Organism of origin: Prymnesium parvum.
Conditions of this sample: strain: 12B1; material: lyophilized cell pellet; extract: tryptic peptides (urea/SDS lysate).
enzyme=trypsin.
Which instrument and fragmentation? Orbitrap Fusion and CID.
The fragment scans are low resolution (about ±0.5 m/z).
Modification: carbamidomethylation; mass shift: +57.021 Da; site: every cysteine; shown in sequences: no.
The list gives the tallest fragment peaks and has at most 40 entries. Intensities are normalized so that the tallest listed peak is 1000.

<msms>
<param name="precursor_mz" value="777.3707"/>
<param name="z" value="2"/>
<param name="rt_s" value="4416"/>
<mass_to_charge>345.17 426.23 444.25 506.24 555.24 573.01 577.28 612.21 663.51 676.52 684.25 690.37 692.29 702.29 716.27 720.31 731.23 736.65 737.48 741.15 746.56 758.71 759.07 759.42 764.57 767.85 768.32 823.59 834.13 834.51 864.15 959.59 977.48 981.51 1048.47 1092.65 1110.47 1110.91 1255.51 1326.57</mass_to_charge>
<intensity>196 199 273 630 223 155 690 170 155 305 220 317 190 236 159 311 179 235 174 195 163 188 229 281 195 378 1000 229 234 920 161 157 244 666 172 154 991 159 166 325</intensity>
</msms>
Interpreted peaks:
- y4, 506.24
- y5, 577.28
- y6, 690.37
- y8, 834.51
- y9, 981.51
- y10, 1110.47
- b4, 345.17
- b5, 444.25
- b7, 720.31
- b10, 977.48
- b11, 1048.47
- y7-H2O, 759.42
- b5-H2O, 426.23
- b6-H2O, 555.24
- b7-H2O, 702.29
- a7, 692.29
- p-H2O++, 768.32
Proposed peptide: ATDGVEFGSIATETR
Match confidence: very high
Other possibilities: none in contention
Modifications: none; Formula: C65H104N18O26; Matched intensity: 62%; Bonds covered: 7 of 14; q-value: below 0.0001; Source protein: Uncharacterized protein (AB1Y20_004159, A0AB34J8C4); Protein positions: 91-105; Species: Prymnesium parvum; Order not shown by the fragments: A1-G4, G8-S9, T12-R15